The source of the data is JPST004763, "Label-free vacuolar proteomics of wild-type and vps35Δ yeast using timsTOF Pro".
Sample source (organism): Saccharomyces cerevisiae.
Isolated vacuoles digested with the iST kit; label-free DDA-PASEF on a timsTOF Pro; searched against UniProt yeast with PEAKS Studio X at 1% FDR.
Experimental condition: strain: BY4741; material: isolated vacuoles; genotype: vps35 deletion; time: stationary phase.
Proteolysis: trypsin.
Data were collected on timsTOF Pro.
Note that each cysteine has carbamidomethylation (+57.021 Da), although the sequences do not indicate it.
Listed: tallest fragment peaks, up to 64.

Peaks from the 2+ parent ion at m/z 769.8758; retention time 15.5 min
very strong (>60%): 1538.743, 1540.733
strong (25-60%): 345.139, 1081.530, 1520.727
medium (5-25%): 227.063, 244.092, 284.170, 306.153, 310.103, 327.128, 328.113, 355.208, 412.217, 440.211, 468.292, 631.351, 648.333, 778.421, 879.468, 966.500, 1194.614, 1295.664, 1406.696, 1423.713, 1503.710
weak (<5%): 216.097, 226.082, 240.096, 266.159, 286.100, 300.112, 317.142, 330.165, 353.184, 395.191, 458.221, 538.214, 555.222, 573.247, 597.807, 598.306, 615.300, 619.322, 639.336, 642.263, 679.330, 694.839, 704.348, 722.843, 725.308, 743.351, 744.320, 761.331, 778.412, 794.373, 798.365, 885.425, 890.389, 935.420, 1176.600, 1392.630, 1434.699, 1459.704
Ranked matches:
  DQTIDSTFYLAHK - 99%
Modifications: none
Elemental formula: C69H103N17O23
Calculated mass: 1537.7413 Da
Mass error: -2.7 ppm
Matched intensity: 63%
Bonds covered: 12 of 12
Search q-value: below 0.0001
Protein match: Protein NSG2 (NSG2, P53898)
Protein's organism: Saccharomyces cerevisiae
Neutral mass: 1537.737 Da
Ion assignments:
* 216.097 = a2+
* 226.082 = b2-H2O+
* 227.063 = b2-NH3+
* 244.092 = b2+
* 266.159 = y2-H2O+
* 284.170 = y2+
* 317.142 = a3+
* 327.128 = b3-H2O+
* 328.113 = b3-NH3+
* 330.165 = internal TID
* 345.139 = b3+
* 355.208 = y3+
* 440.211 = b4-H2O+
* 458.221 = b4+
* 468.292 = y4+
* 573.247 = b5+
* 597.807 = y10++
* 598.306 = y10++ iso1
* 631.351 = y5+
* 639.336 = y11-H2O++
* 642.263 = b6-H2O+
* 648.333 = y11++
* 761.331 = b7+
* 778.421 = y6+
* 879.468 = y7+
* 890.389 = b8-H2O+
* 966.500 = y8+
* 1081.530 = y9+
* 1176.600 = y10-H2O+
* 1194.614 = y10+
* 1295.664 = y11+
* 1392.630 = b12+
* 1406.696 = y12-NH3+
* 1423.713 = y12+
* 1538.743 = precursor+